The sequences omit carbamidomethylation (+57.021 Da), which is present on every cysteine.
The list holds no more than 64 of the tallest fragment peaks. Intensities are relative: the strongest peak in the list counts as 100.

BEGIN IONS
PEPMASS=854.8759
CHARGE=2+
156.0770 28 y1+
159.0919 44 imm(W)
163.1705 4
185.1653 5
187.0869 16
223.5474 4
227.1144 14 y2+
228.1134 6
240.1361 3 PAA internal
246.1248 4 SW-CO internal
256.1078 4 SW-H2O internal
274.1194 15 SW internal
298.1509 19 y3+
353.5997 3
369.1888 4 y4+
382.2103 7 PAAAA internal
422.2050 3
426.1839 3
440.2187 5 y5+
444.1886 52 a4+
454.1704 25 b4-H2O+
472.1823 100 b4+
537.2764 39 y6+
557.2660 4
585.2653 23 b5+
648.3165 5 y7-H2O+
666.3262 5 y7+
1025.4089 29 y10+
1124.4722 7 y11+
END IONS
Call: [-17.0265]-QSSWLVDEDEPAAAAH (confidence 99%)
PTMs: cyclisation to pyroglutamate on the N-terminus
Formula: C74H105N19O28
Calculated mass: 1707.7376 Da
Matched intensity: 90%
Cleavages seen: 10 of 15
Observed mass: 1707.737 Da
Order not shown by the fragments: Q1-W4, D7-D9

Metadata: The biological source of the sample is Verticillium dahliae JR2. Mycelium grown 5 days in potato dextrose medium; protein extraction, GFP-Trap agarose pull-down, chloroform-methanol extraction, trypsin digest with RapiGest, StageTip cleanup; nanoLC-MS/MS on Q Exactive HF (HCD), MaxQuant/Perseus label-free analysis. Conditions of this sample: strain: JR2; material: mycelium; medium: potato dextrose medium; time: 5 days growth; extract: GFP-Trap pull-down eluate. The peptides result from digestion with trypsin. Acquisition was done on Q Exactive HF. Multiply charged fragments may be listed at their singly charged m/z, since the data were charge-deconvoluted.